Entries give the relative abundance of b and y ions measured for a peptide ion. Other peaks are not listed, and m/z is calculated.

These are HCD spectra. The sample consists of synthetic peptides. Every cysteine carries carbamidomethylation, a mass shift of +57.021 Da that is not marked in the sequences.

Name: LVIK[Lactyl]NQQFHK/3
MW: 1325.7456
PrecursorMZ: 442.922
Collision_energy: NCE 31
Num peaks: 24
147.113 30 y1
213.160 55 b2
216.124 1 y3(2+)
263.684 1 b4(2+)
284.172 28 y2
320.705 3 b5(2+)
326.244 1 b3
384.734 1 b6(2+)
401.204 4 y6(2+)
431.240 17 y3
501.262 68 y7(2+)
526.360 1 b4
557.804 100 y8(2+)
559.299 18 y4
590.827 1 b9(2+)
607.338 21 y9(2+)
640.403 1 b5
687.357 10 y5
768.461 1 b6
801.400 73 y6
896.520 1 b7
1001.516 31 y7
1043.588 1 b8
1114.600 1 y8

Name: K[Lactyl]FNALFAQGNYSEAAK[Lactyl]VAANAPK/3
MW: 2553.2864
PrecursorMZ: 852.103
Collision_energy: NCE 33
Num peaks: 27
147.113 50 y1
244.166 100 y2
315.203 29 y3
348.192 45 b2
397.216 14 b6(2+)
429.246 42 y4
432.734 11 b7(2+)
435.756 10 y8(2+)
462.235 30 b3
500.283 42 y5
525.274 12 b9(2+)
533.272 42 b4
571.314 90 y11(2+)
571.320 90 y6
646.356 45 b5
663.828 14 b11(2+)
670.388 88 y7
793.424 23 b6
864.461 20 b7
870.504 47 y8
941.541 74 y9
992.520 30 b8
1012.579 45 y10
1141.621 29 y11
1228.653 54 y12
1391.717 17 y13
1562.781 13 y15

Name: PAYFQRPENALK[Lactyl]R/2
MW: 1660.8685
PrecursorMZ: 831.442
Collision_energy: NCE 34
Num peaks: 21
169.097 52 b2
175.119 90 y1
332.160 39 b3
375.235 9 y2
479.229 9 b4
488.319 4 y3
528.301 6 y8(2+)
559.356 10 y4
587.786 8 b10(2+)
607.287 7 b5
673.399 31 y5
744.386 5 b12(2+)
763.389 31 b6
782.915 6 y12(2+)
802.442 6 y6
899.495 100 y7
989.484 24 b8
1103.527 4 b9
1174.564 15 b10
1287.648 29 b11
1487.764 33 b12

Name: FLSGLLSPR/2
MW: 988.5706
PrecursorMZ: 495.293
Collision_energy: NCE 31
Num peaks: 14
175.119 10 y1
261.160 43 b2
272.172 6 y2
293.190 1 y5(2+)
348.192 3 b3
359.204 15 y3
365.216 1 y7(2+)
405.213 4 b4
472.288 24 y4
518.297 2 b5
585.372 8 y5
642.393 23 y6
729.425 100 y7
842.509 9 y8

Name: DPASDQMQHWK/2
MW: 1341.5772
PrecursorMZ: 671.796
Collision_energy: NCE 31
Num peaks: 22
147.113 59 y1
213.087 100 b2
284.124 68 b3
333.192 71 y2
365.179 5 y5(2+)
371.156 26 b4
470.251 60 y3
486.183 7 b5
530.237 34 y8(2+)
565.756 16 y9(2+)
598.310 27 y4
614.242 18 b6
614.282 98 y10(2+)
729.350 18 y5
745.282 11 b7
857.409 40 y6
873.341 7 b8
972.436 37 y7
1010.400 17 b9
1059.468 70 y8
1130.505 43 y9
1196.479 2 b10

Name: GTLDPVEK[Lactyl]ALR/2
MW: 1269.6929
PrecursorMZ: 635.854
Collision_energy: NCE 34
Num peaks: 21
159.076 10 b2
175.119 5 y1
272.160 2 b3
288.203 2 y2
344.703 1 y5(2+)
359.240 4 y3
387.187 5 b4
394.237 1 y6(2+)
442.764 26 y7(2+)
484.240 1 b5
500.277 2 y8(2+)
559.356 9 y4
583.309 1 b6
688.399 21 y5
712.351 1 b7
787.467 12 y6
884.520 100 y7
912.467 1 b8
983.504 1 b9
999.547 26 y8
1112.631 4 y9

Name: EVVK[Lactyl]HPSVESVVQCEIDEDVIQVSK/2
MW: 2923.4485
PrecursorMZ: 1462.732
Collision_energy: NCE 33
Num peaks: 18
229.118 20 b2
234.145 47 y2
328.187 12 b3
333.213 52 y3
461.272 58 y4
528.303 39 b4
574.356 41 y5
665.362 100 b5
673.424 24 y6
681.867 9 b12(2+)
762.414 10 b6
917.494 23 y8
948.515 20 b8
1032.521 21 y9
1077.557 17 b9
1263.658 31 b11
1362.726 44 b12
1490.785 26 b13

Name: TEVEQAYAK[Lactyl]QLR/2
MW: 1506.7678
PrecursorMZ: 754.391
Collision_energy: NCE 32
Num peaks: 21
175.119 30 y1
231.098 100 b2
288.203 10 y2
330.166 22 b3
416.262 12 y3
425.743 1 y6(2+)
459.209 16 b4
461.261 1 y7(2+)
525.291 1 y8(2+)
587.267 6 b5
616.378 18 y4
639.346 2 y10(2+)
658.304 5 b6
687.415 33 y5
821.368 1 b7
850.478 62 y6
921.515 59 y7
1049.574 41 y8
1178.616 34 y9
1277.685 21 y10
1333.663 1 b11

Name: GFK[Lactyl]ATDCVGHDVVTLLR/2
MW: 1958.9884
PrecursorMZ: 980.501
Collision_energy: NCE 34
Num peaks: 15
175.119 46 y1
205.097 7 b2
288.203 19 y2
401.287 10 y3
405.213 75 b3
476.250 13 b4
502.335 25 y4
577.298 5 b5
601.403 15 y5
630.769 3 b11(2+)
700.472 36 y6
815.499 28 y7
952.557 23 y8
1009.579 100 y9
1108.647 22 y10

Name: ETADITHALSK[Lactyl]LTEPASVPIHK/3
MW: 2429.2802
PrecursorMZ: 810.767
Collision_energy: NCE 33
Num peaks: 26
147.113 5 y1
231.098 9 b2
284.172 22 y2
417.162 4 b4
424.753 41 y8(2+)
476.740 2 b9(2+)
494.309 74 y4
593.377 5 y5
620.314 5 b11(2+)
631.293 2 b6
680.409 19 y6
727.380 7 b13(2+)
751.446 12 y7
768.352 4 b7
839.389 12 b8
848.499 100 y8
900.504 2 y16(2+)
919.463 2 b17(2+)
952.473 25 b9
977.541 11 y9
1039.505 21 b10
1078.589 26 y10
1191.673 5 y11
1239.622 16 b11
1352.706 8 b12
1582.796 5 b14

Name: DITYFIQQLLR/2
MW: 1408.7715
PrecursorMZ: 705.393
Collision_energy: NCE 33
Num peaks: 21
175.119 20 y1
229.118 41 b2
288.203 15 y2
329.206 1 y5(2+)
330.166 29 b3
385.748 1 y6(2+)
401.287 9 y3
459.282 1 y7(2+)
493.229 4 b4
529.346 19 y4
540.814 1 y8(2+)
640.298 3 b5
657.404 52 y5
753.382 1 b6
770.488 65 y6
881.440 1 b7
917.557 100 y7
1009.499 1 b8
1080.620 42 y8
1122.583 1 b9
1181.668 34 y9

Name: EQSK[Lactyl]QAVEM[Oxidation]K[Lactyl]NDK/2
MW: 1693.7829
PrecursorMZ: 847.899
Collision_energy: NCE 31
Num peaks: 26
147.113 19 y1
258.108 48 b2
262.140 29 y2
345.140 18 b3
376.183 48 y3
422.214 1 b7(2+)
426.692 1 y6(2+)
476.226 3 y7(2+)
486.735 1 b8(2+)
545.257 12 b4
575.774 1 y9(2+)
576.299 42 y4
673.315 12 b5
675.832 6 y10(2+)
723.334 45 y5
744.352 12 b6
783.377 6 y12(2+)
843.421 3 b7
852.377 84 y6
951.445 54 y7
972.463 1 b8
1022.482 100 y8
1119.499 4 b9
1150.541 43 y9
1350.657 9 y10
1437.689 22 y11

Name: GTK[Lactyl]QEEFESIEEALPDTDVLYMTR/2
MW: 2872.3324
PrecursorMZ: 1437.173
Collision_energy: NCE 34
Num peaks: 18
175.119 17 y1
276.167 9 y2
359.193 4 b3
407.207 6 y3
570.270 9 y4
616.294 3 b5
683.354 9 y5
745.336 7 b6
782.423 26 y6
998.498 26 y8
1113.525 5 y9
1210.577 100 y10
1323.661 24 y11
1394.698 17 y12
1523.741 11 y13
1652.784 18 y14
1765.868 4 y15
1852.900 8 y16

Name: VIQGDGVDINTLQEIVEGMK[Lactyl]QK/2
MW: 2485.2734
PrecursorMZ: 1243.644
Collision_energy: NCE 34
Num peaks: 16
147.113 11 y1
213.160 23 b2
275.171 18 y2
341.218 20 b3
398.240 11 b4
475.287 64 y3
663.349 100 y5
784.384 18 b8
792.392 85 y6
891.460 79 y7
1004.544 28 y8
1133.587 27 y9
1261.646 33 y10
1475.777 14 y12
1589.820 30 y13
1817.931 17 y15